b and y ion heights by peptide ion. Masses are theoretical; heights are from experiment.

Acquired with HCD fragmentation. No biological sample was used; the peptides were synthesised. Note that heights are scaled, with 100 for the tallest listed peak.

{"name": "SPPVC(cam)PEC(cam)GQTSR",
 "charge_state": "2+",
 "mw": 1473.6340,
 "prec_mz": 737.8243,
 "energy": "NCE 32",
 "mz": [175.119,185.092,262.151,282.145,363.199,381.213,467.706,541.244,547.721,645.782,694.308,708.309,837.352,934.405,1094.435,1193.504,1290.557],
 "intensity": [1,29,2,20,6,13,4,13,14,19,75,9,4,90,57,19,100],
 "ion": ["y1","b2","y2","b3","y3","b4","y8 2+","b5","y9 2+","y11 2+","y12 2+","y6","y7","y8","y9","y10","y11"]}

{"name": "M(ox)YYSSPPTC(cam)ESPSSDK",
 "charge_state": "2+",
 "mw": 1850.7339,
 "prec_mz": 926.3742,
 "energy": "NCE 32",
 "mz": [147.113,262.140,311.106,349.172,436.204,474.169,533.257,554.235,561.201,602.761,620.289,648.233,749.331,909.362,943.387,1010.410,1107.462,1204.515,1291.547,1378.579,1541.642],
 "intensity": [5,2,55,3,4,65,29,2,3,22,17,2,6,10,2,7,21,100,18,19,8],
 "ion": ["y1","y2","b2","y3","y4","b3","y5","y10 2+","b4","y11 2+","y6","b5","y7","y8","b8","y9","y10","y11","y12","y13","y14"]}

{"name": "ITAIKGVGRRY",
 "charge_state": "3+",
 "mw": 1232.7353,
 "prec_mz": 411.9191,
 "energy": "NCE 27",
 "mz": [215.139,354.201,418.248,474.791,510.309,560.833],
 "intensity": [8,2,8,11,84,100],
 "ion": ["b2","y6 2+","y7 2+","y8 2+","y9 2+","y10 2+"]}

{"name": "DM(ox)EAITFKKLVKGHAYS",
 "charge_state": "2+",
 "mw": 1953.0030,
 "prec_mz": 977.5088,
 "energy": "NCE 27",
 "mz": [263.070,392.112,463.149,477.209,534.231,576.233,662.326,677.281,689.896,746.438,761.394,781.956,807.937,824.349,843.456,846.478,874.478,919.995,924.987,1002.573,1080.539,1130.668,1193.623,1277.736,1292.692,1378.784,1420.787,1491.868,1562.905],
 "intensity": [11,25,54,15,39,14,49,12,6,9,18,27,49,4,87,16,25,50,100,32,12,27,12,21,21,38,7,10,4],
 "ion": ["b2","b3","b4","y4","y5","b5","y6","b6","y12 2+","y13 2+","y7","y14 2+","b14 2+","b7","b15 2+","y15 2+","y8","y16 2+","b16 2+","y9","b9","y10","b10","y11","b11","y12","b12","y13","y14"]}

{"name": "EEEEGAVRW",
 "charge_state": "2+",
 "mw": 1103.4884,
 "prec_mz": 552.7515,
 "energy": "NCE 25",
 "mz": [205.097,259.092,294.666,359.188,361.198,388.135,423.709,460.267,488.230,517.178,531.304,588.325,645.236,717.368,846.410,900.406,975.453],
 "intensity": [12,42,1,2,53,7,6,44,1,3,20,100,1,41,37,4,2],
 "ion": ["y1","b2","y5 2+","y6 2+","y2","b3","y7 2+","y3","y8 2+","b4","y4","y5","b6","y6","y7","b8","y8"]}

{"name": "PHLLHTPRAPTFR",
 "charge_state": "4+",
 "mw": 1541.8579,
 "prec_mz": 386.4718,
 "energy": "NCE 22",
 "mz": [175.119,235.119,299.677,315.847,322.187,348.203,350.200,361.533,399.228,422.743,436.923,461.287,473.267,482.609,520.288,541.796,598.346,654.880],
 "intensity": [3,19,26,3,2,6,18,12,4,97,24,7,65,100,4,17,19,5],
 "ion": ["y1","b2","b5 2+","y8 3+","y2","b3","b6 2+","y9 3+","y10 3+","y7 2+","y11 3+","b4","y8 2+","y12 3+","y4","y9 2+","b5","y11 2+"]}

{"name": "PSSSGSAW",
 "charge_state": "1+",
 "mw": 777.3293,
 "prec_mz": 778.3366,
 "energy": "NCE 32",
 "mz": [185.092,205.097,272.124,276.134,359.156,363.166,416.178,420.188,503.210,507.220,574.247,594.252,681.284],
 "intensity": [77,65,64,54,54,5,26,12,76,22,100,26,14],
 "ion": ["b2","y1","b3","y2","b4","y3","b5","y4","b6","y5","b7","y6","y7"]}

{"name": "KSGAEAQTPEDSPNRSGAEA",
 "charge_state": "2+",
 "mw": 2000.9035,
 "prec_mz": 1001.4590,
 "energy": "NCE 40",
 "mz": [216.134,273.156,344.193,473.235,544.273,590.289,672.331,704.332,773.379,801.385,888.417,1003.444,1114.501,1132.487,1229.539,1330.587,1458.646,1529.683],
 "intensity": [5,3,9,13,9,5,8,2,7,22,100,13,3,4,50,12,4,3],
 "ion": ["b2","b3","b4","b5","b6","y6","b7","y7","b8","y8","y9","y10","b11","y11","y12","y13","y14","y15"]}

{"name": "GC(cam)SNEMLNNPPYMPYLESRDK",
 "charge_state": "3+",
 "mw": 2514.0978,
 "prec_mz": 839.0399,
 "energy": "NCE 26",
 "mz": [218.059,305.091,504.261,505.273,548.177,569.782,634.315,679.217,699.840,747.400,748.366,792.302,805.388,862.409,906.344,910.463,918.951,984.471,1007.516,1020.387,1048.993,1106.014,1138.556,1149.530,1398.672,1495.725],
 "intensity": [14,3,28,6,6,8,4,4,12,4,100,4,17,28,2,5,28,30,22,7,9,12,3,32,6,4],
 "ion": ["b2","b3","y8 2+","y4","b5","y9 2+","y5","b6","y11 2+","y6","y12 2+","b7","y13 2+","y14 2+","b8","y7","y15 2+","y16 2+","y8","b9","y17 2+","y18 2+","y9","y19 2+","y11","y12"]}

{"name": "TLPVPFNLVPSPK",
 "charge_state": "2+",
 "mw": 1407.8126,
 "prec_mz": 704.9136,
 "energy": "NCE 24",
 "mz": [215.139,312.192,411.260,428.250,499.787,527.319,549.321,597.848,654.390,754.446,901.514,998.567,1097.635,1194.688],
 "intensity": [13,7,7,7,63,2,2,100,3,2,1,70,3,32],
 "ion": ["b2","b3","b4","y4","y9 2+","y5","y10 2+","y11 2+","y12 2+","y7","y8","y9","y10","y11"]}

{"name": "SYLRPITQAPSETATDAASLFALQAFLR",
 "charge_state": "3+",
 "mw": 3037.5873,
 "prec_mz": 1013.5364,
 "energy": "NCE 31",
 "mz": [175.119,251.103,288.203,364.187,435.271,506.309,515.788,520.288,564.314,617.341,634.367,722.875,730.425,747.451,758.394,808.918,818.488,831.472,866.431,901.950,937.468,956.494,959.531,965.557,980.984,1005.021,1030.568,1078.641,1111.060,1146.579,1165.673,1214.653,1236.710,1307.747,1343.695,1422.774,1444.743,1515.780,1523.822,1594.859,1695.906],
 "intensity": [26,6,18,1,26,41,4,22,2,5,41,3,15,42,3,2,56,9,3,4,3,2,10,100,1,3,31,31,2,2,57,2,30,13,5,12,3,3,13,3,1],
 "ion": ["y1","b2","y2","b3","y3","y4","b9 2+","b4","b10 2+","b5","y5","b13 2+","b6","y6","b14 2+","b15 2+","y7","b7","b16 2+","b17 2+","b18 2+","y18 2+","b8","y8","b19 2+","y19 2+","b9","y9","b21 2+","b22 2+","y10","b11","y11","y12","b12","y13","b13","b14","y14","y15","y16"]}

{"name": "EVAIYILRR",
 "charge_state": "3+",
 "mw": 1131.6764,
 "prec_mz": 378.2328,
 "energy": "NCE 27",
 "mz": [175.119,279.198,360.729,417.271,444.304,452.790,502.324,557.388,720.452],
 "intensity": [6,4,66,33,3,100,4,2,2],
 "ion": ["y1","y4 2+","y5 2+","y6 2+","y3","y7 2+","y8 2+","y4","y5"]}

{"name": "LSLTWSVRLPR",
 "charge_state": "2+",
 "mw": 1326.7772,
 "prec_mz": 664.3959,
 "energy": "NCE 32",
 "mz": [175.119,201.123,272.172,314.207,364.232,385.256,415.255,457.272,507.796,564.338,607.854,688.366,727.457,913.537,943.536,1014.584,1056.620,1127.668,1153.673],
 "intensity": [100,91,91,20,13,53,56,36,44,67,91,9,35,31,55,40,56,13,36],
 "ion": ["y1","b2","y2","b3","y6 2+","y3","b4","y7 2+","y8 2+","y9 2+","y10 2+","b6","y6","y7","b8","y8","b9","y9","b10"]}

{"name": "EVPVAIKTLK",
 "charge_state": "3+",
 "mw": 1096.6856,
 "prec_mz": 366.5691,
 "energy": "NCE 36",
 "mz": [147.113,229.118,260.197,337.234,361.245,386.768,435.295,489.340,602.424,673.461,772.529],
 "intensity": [67,7,37,11,93,7,7,59,33,100,33],
 "ion": ["y1","b2","y2","y6 2+","y3","y7 2+","y8 2+","y4","y5","y6","y7"]}